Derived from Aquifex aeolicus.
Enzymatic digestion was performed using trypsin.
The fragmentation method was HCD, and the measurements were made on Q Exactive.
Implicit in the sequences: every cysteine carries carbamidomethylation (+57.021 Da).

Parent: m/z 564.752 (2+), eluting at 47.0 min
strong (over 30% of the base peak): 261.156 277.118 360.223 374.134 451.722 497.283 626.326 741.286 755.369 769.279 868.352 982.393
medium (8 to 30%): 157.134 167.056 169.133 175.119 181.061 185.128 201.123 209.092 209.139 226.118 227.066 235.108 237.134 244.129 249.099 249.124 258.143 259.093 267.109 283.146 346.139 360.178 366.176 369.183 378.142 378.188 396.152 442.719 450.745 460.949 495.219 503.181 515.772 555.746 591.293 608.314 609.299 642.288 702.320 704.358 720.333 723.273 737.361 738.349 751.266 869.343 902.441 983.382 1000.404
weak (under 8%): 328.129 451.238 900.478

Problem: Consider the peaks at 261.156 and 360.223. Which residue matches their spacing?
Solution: The gap comes to 99.067. The residue that fits is valine (V), residue mass 99.068.

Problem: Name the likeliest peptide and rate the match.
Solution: (-17.03)-QDFEEHVNK, 99%

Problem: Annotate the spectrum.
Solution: {"HV-CO internal": 209.139, "b2": 227.066, "HV internal": 237.134, "y2-NH3": 244.129, "EH-H2O internal": 249.099, "FE-CO internal": 249.124, "EE internal": 259.093, "y2": 261.156, "EH internal": 267.109, "FE internal": 277.118, "a3": 346.139, "y3": 360.223, "EHV internal": 366.176, "y6-H2O++": 369.183, "b3": 374.134, "EEH-H2O internal": 378.142, "y6++": 378.188, "EEH internal": 396.152, "y7-H2O++": 442.719, "y7++": 451.722, "EEHV internal": 495.219, "y4": 497.283, "b4": 503.181, "prec-H2O++": 555.746, "y5-H2O": 608.314, "y5-NH3": 609.299, "y5": 626.326, "y6-H2O": 737.361, "a6": 741.286, "b6-H2O": 751.266, "y6": 755.369, "b6": 769.279, "b7": 868.352, "y7": 902.441, "b8": 982.393}